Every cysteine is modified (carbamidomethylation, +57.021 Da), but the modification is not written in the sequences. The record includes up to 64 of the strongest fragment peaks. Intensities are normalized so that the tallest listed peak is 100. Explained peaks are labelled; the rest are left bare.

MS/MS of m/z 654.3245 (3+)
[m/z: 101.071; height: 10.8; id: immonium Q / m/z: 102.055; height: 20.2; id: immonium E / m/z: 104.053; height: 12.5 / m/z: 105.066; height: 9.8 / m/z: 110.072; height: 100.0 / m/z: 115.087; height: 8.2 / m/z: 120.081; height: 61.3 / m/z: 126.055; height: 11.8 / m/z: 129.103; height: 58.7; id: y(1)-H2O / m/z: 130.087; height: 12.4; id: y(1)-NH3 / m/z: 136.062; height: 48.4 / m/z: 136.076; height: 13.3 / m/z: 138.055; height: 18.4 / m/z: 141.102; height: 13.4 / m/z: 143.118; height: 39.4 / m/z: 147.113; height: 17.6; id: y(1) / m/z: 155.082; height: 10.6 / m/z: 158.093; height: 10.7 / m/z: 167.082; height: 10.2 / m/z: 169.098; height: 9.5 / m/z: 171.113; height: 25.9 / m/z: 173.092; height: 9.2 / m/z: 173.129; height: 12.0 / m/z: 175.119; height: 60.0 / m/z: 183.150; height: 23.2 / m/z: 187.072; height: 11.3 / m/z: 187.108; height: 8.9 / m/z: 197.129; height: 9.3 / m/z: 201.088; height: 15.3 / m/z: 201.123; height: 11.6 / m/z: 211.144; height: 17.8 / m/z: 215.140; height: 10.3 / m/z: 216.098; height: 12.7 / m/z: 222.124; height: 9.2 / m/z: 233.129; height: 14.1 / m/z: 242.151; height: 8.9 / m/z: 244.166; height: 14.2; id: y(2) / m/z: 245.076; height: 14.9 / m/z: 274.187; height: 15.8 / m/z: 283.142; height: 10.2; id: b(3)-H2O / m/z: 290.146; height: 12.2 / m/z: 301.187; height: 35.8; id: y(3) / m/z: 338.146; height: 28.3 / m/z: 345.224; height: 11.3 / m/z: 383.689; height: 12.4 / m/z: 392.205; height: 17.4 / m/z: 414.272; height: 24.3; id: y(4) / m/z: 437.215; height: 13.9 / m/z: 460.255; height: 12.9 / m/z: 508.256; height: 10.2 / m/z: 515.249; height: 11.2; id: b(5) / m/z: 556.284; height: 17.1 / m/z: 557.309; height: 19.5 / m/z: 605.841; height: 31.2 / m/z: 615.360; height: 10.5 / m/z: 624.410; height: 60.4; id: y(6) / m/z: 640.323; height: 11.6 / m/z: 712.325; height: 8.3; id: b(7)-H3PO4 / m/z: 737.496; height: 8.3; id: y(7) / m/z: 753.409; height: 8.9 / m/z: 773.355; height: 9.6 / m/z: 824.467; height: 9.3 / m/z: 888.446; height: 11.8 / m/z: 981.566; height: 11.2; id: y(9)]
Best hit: GDKDVQS(+79.97)VADELPIIGPK
P(correct): 0.99
Other possibilities: -
Mods: phosphorylation on S7; Elemental formula: C82H138N21O32P; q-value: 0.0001; Protein: Tryptophan synthase (trp-3, P13228); Protein positions: 684-701; Precursor neutral mass: 1959.952 Da; Residues whose order the peaks leave open: G1-V5, Q6-A9, D10-E11, P13-I14

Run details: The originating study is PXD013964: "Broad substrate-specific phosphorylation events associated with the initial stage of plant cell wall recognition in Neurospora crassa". This one is from Neurospora crassa. Sample details: strain: FGSC 2489; genotype: wild type; medium: Vogel's salts, pre-grown on 2% sucrose; treatment: D-glucose; dose: 2 mM; time: 2 minute; extract: IMAC phosphopeptide enrichment. Proteolysis was carried out with trypsin. The instrument in this experiment was Q Exactive.